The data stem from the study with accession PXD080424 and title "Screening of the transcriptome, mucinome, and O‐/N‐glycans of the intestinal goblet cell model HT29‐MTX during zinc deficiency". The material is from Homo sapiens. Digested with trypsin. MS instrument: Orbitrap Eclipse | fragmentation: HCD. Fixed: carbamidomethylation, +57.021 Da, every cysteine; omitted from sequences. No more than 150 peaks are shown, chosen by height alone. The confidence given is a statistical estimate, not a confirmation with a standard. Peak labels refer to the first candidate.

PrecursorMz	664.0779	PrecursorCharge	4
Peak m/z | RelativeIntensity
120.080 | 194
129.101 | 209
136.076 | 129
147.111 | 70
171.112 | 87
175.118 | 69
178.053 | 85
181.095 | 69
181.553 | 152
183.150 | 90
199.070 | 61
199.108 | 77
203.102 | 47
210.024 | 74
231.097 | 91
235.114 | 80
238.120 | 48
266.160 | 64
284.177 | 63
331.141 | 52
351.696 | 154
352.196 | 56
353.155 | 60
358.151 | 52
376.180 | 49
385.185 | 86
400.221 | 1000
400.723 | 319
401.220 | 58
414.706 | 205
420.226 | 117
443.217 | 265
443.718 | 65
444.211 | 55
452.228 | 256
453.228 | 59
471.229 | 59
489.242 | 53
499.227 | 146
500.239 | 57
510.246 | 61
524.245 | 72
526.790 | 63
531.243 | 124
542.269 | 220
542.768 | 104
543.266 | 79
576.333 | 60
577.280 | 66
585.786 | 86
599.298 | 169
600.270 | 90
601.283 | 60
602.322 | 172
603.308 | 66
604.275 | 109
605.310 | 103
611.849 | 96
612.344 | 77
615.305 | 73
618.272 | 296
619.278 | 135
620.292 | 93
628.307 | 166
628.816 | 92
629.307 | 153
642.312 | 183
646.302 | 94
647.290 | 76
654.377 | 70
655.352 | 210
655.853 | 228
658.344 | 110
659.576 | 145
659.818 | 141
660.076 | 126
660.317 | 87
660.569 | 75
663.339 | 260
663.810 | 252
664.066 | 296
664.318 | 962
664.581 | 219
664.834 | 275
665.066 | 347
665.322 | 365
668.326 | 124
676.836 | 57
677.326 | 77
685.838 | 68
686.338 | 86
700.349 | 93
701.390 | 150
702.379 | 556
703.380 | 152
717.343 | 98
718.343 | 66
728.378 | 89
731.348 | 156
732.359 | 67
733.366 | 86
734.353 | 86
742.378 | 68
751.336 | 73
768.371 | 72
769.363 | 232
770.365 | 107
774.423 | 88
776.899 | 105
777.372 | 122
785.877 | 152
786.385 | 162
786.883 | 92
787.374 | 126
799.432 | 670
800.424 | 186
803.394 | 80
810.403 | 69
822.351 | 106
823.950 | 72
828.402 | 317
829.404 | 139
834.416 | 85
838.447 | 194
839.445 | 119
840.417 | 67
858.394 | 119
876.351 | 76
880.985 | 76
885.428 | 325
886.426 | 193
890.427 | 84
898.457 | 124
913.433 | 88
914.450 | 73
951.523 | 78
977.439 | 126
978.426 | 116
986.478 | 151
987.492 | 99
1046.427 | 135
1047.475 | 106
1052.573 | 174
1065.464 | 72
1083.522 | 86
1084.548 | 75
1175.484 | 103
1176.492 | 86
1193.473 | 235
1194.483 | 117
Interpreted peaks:
147.11  y1 +K
284.18  y2 +H
444.21  y3 +C
531.24  y4 +S
618.27  y5 +S
731.35  y6 +L
828.40  y7 +P
414.71  y7++
885.43  y8 +G
443.22  y8++
986.48  y9 +T
1083.52  y10 +P
542.27  y10++
585.79  y11++ +S
685.84  y13++ +LS
420.23  b3 +KYQ
642.31  b10++
742.38  b12++ +LS
785.88  b13++ +S
834.42  b14++ +P
913.43  b16++ +TG
129.10  y1-H2O
266.16  y2-H2O
810.40  y7-H2O
577.28  y11-NH3++
620.29  y12-H2O++
676.84  y13-H2O++
677.33  y13-NH3++
733.37  b12-H2O++
777.37  b13-NH3++
659.58  p-H2O++++
659.82  p-NH3++++
120.08  immonium F
136.08  immonium Y
443.72  y8++ isotope
542.77  y10++ isotope
543.27  y10++ 2nd isotope
619.28  y5 isotope
660.08  p-NH3++++ isotope
686.34  y13++ isotope
786.39  b13++ isotope
786.88  b13++ 2nd isotope
829.40  y7 isotope
886.43  y8 isotope
Proposed peptide: KYQKEEFCGLLSSPTGPLSSCHK (99%)
Chemical formula: C115H181N31O37S2; Error: +5.6 ppm; Share of listed intensity explained: 28%; Protein match: IgGFc-binding protein (FCGBP, Q9Y6R7); Observed mass: 2652.282 Da; Order not fixed by the main ion series: K1-Q3, K4-L10, L11-S12
Another precursor seems to contribute: DFVHFDDTSEPPTETVR (3+, m/z 664.64): y1 175.12, b5 646.30, y6 702.38, y7 799.43, b7 876.35, b10 1193.47